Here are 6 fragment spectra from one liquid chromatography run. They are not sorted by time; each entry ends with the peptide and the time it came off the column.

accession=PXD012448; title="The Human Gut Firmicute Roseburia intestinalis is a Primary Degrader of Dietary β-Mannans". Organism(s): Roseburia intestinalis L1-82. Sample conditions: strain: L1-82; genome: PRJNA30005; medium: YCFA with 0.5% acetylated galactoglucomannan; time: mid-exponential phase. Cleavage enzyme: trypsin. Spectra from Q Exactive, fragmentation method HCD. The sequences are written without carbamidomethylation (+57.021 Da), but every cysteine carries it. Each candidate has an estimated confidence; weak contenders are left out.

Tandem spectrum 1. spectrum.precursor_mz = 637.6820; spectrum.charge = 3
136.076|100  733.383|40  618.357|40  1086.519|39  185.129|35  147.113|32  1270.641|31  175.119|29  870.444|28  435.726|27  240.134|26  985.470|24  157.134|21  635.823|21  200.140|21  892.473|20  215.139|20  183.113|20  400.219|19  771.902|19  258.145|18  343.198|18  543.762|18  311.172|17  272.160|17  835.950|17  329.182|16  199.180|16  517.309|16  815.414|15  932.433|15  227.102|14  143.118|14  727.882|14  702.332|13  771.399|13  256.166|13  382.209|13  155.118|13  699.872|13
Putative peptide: KAGLSAIALTDHDTATGIR
Confidence: 0.99
Runners-up: nothing close
Ion assignments: {"y_7": 733.383, "y_6": 618.357, "y_10": 1086.519, "int(AI)": 185.129, "y_12": 1270.641, "y_1": 175.119, "y_8": 870.444, "y_8++": 435.726, "b_3-NH3": 240.134, "y_9": 985.470, "int(AI-CO)": 157.134, "y_12++": 635.823, "b_2": 200.140, "int(LT)": 215.139, "b_2-NH3": 183.113, "y_15++ iso1": 771.902, "int(GLS)": 258.145, "int(SAIA)": 343.198, "y_10++": 543.762, "int(LSA)": 272.160, "int(AGLS)": 329.182, "y_5": 517.309, "y_14++": 727.882, "y_15++": 771.399, "int(AIA)": 256.166}
Eluted at 21.9 min

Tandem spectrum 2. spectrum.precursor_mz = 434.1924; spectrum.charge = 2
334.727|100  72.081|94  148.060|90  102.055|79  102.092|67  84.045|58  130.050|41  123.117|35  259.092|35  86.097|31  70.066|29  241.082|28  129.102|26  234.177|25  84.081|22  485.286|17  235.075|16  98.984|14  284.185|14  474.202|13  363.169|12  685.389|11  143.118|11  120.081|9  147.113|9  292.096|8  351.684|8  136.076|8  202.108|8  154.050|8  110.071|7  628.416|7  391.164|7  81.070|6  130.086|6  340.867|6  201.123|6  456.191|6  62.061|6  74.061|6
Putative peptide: SM[+15.9949]GVTVEE
Confidence: 0.99
Runners-up: nothing close
Ion assignments: {"V immonium": 72.081, "y_1": 148.060, "E immonium": 102.055, "E-H2O immonium": 84.045, "y_1-H2O": 130.050, "y_2-H2O": 259.092, "b_2": 235.075, "b_5-H2O": 474.202, "a_4": 363.169, "b_3": 292.096, "b_4": 391.164, "T immonium": 74.061}
Eluted at 16.9 min

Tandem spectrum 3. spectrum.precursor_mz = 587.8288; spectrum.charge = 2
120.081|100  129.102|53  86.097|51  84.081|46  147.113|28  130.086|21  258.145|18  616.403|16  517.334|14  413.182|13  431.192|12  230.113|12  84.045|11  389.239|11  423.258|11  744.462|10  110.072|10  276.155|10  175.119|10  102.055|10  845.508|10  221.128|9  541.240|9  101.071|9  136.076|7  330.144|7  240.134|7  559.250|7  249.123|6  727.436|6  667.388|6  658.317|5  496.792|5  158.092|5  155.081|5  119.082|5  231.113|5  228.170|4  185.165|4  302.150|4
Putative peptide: [-17.0265]-QAFTQVKIEK
Confidence: 0.99
Runners-up: nothing close
Ion assignments: {"F immonium": 120.081, "y_1-H2O": 129.102, "L/I immonium": 86.097, "K-NH3 immonium": 84.081, "y_1": 147.113, "y_1-NH3": 130.086, "y_2-H2O": 258.145, "y_5": 616.403, "y_4": 517.334, "b_4-H2O": 413.182, "b_4": 431.192, "int(TQ)": 230.113, "a_1": 84.045, "y_3": 389.239, "y_7++": 423.258, "y_6": 744.462, "y_2": 276.155, "E immonium": 102.055, "y_7": 845.508, "int(FT-CO)": 221.128, "b_5-H2O": 541.240, "Q immonium": 101.071, "b_3": 330.144, "b_5": 559.250, "int(FT)": 249.123, "y_6-NH3": 727.436, "b_6": 658.317, "y_8++": 496.792, "a_2": 155.081, "int(FT-H2O)": 231.113, "int(VK)": 228.170, "a_3": 302.150}
Eluted at 25.6 min

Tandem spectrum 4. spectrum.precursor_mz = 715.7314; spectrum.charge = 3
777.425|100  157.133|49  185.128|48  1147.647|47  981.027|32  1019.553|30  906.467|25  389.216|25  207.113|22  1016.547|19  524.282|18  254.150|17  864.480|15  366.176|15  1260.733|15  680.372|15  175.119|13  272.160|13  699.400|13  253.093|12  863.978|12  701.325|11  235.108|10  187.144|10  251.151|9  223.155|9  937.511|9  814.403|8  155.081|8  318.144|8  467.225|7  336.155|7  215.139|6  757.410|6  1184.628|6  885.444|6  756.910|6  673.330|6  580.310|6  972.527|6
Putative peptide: IASFTIDHIKLEPGVYVSR
Confidence: 0.99
Runners-up: nothing close
Ion assignments: {"y_7": 777.425, "a_2": 157.133, "b_2": 185.128, "y_10": 1147.647, "y_17++": 981.027, "y_9": 1019.553, "y_8": 906.467, "y_7++": 389.216, "int(SF-CO)": 207.113, "y_18++": 1016.547, "y_4": 524.282, "b_3-H2O": 254.150, "y_15++ iso1": 864.480, "int(IDH)": 366.176, "y_11": 1260.733, "y_6": 680.372, "y_1": 175.119, "b_3": 272.160, "y_12++": 699.400, "int(DH)": 253.093, "y_15++": 863.978, "int(SF)": 235.108, "int(TI-CO)": 187.144, "int(HI)": 251.151, "int(HI-CO)": 223.155, "y_16++": 937.511, "int(PG)": 155.081, "int(SFT-H2O)": 318.144, "int(TIDH)": 467.225, "int(SFT)": 336.155, "int(TI)": 215.139, "y_13++ iso1": 757.410, "b_8": 885.444, "y_13++": 756.910}
Eluted at 36.6 min

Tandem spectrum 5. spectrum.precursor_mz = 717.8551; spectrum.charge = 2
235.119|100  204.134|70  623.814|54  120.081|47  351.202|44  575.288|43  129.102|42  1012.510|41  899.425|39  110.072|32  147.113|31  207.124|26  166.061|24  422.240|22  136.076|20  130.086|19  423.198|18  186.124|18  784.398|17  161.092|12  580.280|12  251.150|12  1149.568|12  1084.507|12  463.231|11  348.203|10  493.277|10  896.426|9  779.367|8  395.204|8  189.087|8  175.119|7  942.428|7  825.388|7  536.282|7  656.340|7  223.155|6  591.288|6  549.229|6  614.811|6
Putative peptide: TSPHLDGAYAAFGK
Confidence: 0.99
Runners-up: nothing close
Ion assignments: {"int(PH)": 235.119, "y_2": 204.134, "y_12++": 623.814, "F immonium": 120.081, "y_3": 351.202, "y_11++": 575.288, "y_1-H2O": 129.102, "y_10": 1012.510, "y_9": 899.425, "H immonium": 110.072, "y_1": 147.113, "int(PH-CO)": 207.124, "y_4": 422.240, "Y immonium": 136.076, "y_1-NH3": 130.086, "b_4": 423.198, "y_2-H2O": 186.124, "y_8": 784.398, "a_2": 161.092, "int(HL)": 251.150, "y_11": 1149.568, "b_11": 1084.507, "int(PHLD)": 463.231, "int(PHL)": 348.203, "y_5": 493.277, "b_8": 779.367, "a_4": 395.204, "b_2": 189.087, "b_9": 942.428, "b_5": 536.282, "y_6": 656.340, "int(HL-CO)": 223.155, "int(PHLDGA)": 591.288, "y_12-H2O++": 614.811}
Eluted at 21.7 min

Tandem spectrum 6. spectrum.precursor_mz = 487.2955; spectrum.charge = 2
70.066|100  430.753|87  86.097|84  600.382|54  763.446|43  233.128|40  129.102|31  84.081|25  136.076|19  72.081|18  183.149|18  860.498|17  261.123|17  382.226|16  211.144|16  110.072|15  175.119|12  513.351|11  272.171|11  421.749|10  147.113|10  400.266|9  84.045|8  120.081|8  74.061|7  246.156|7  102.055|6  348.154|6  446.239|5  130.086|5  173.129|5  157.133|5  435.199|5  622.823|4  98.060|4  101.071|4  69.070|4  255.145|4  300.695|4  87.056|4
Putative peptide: IPYSIKPR
Confidence: 0.99
Runners-up: nothing close
Ion assignments: {"P immonium": 70.066, "y_7++": 430.753, "L/I immonium": 86.097, "y_5": 600.382, "y_6": 763.446, "int(PY-CO)": 233.128, "K-NH3 immonium": 84.081, "Y immonium": 136.076, "a_2": 183.149, "y_7": 860.498, "int(PY)": 261.123, "y_6++": 382.226, "b_2": 211.144, "y_1": 175.119, "y_4": 513.351, "y_2": 272.171, "y_7-H2O++": 421.749, "y_3": 400.266, "int(PYS)": 348.154, "y_2-NH3": 255.145, "y_5++": 300.695}
Eluted at 15.9 min